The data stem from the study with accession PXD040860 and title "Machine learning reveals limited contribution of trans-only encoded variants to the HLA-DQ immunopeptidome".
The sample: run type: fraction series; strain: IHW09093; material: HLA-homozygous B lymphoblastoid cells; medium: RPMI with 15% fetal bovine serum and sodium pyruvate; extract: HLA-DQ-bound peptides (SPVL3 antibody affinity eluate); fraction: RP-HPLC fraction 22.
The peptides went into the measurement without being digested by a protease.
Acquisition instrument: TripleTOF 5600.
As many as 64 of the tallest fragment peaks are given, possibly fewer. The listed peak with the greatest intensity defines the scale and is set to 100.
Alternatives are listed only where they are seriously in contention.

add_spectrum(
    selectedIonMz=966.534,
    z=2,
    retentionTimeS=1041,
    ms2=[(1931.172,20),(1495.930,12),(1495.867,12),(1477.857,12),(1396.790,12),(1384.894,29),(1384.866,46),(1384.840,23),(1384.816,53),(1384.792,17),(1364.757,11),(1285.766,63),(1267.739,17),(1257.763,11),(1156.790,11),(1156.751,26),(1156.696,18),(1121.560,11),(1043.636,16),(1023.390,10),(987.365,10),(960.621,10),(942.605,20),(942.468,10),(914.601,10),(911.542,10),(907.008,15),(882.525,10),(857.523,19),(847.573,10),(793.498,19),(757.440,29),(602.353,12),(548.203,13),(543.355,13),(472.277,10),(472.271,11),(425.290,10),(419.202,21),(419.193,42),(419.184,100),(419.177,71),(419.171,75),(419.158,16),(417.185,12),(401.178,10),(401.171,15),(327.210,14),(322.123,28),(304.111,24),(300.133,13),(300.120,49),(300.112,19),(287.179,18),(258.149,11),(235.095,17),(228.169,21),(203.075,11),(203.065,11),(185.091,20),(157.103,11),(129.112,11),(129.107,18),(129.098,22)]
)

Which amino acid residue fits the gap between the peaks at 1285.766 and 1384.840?
Observed 99.074, residue mass 99.068, matched to valine (V).

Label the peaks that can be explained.
235.095: y2+
322.123: y3+
419.177: y4+
548.203: y5+
228.169: b2+
543.355: b5+
942.605: b9+
1043.636: b10+
1156.751: b11+
1285.766: b12+
1384.840: b13+
757.440: b14++
907.008: b17++
304.111: y3-H2O+
401.171: y4-H2O+
425.290: b4-NH3+
1267.739: b12-H2O+
1495.867: b14-H2O+
914.601: a9+
1257.763: a12+
300.120: int(PSD)

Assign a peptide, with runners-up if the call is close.
VKTLTGKTITLEVEPSDT
Probability: 0.98

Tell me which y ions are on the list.
y2, y3, y4 and y5.

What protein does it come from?
Ubiquitin-ribosomal protein eL40 fusion protein (UBA52, P62987), residues 5 to 22; the same sequence is also encoded elsewhere (other genes: 3).